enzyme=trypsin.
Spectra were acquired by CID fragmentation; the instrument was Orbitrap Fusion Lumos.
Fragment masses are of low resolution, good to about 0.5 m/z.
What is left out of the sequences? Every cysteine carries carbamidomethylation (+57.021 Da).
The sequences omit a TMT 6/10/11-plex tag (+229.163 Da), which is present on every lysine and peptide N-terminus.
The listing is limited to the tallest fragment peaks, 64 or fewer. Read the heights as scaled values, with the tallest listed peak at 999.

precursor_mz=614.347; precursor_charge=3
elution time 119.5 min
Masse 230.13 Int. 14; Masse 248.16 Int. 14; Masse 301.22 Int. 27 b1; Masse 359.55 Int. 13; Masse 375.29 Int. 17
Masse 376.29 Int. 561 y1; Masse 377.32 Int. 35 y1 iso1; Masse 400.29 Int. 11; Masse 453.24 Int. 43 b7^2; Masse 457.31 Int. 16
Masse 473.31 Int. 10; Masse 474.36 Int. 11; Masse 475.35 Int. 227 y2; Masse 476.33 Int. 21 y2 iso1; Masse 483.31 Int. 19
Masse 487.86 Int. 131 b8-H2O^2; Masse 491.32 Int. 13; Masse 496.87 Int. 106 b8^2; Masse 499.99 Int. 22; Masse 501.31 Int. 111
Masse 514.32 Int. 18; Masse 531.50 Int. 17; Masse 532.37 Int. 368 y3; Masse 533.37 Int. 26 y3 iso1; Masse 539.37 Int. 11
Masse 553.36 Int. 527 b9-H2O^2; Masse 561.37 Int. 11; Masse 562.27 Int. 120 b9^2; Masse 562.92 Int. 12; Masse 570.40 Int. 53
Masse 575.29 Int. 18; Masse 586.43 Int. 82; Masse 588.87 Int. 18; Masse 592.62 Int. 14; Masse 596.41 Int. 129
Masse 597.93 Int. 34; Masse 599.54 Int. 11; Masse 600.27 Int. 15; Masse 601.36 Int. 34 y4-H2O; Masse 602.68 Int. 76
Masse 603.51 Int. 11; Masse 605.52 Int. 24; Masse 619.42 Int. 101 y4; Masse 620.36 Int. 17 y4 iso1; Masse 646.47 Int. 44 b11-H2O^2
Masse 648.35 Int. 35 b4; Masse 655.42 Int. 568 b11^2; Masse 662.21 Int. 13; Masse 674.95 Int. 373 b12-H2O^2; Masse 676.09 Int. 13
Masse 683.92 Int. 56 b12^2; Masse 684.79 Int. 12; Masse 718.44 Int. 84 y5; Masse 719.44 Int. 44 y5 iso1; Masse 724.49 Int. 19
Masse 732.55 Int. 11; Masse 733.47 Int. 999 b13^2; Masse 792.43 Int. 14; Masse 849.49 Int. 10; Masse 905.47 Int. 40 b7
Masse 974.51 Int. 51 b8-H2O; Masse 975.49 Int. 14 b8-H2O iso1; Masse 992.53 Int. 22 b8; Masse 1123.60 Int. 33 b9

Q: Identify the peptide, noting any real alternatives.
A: APSYSGLSMVSGVK
Confidence: 0.99
Also possible: none close

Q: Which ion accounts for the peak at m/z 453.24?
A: The peak at m/z 453.24 is b7^2: the first 7 residues (APSYSGL), charge 2+.

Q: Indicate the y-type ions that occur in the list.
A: y1, y2, y3, y4 and y5.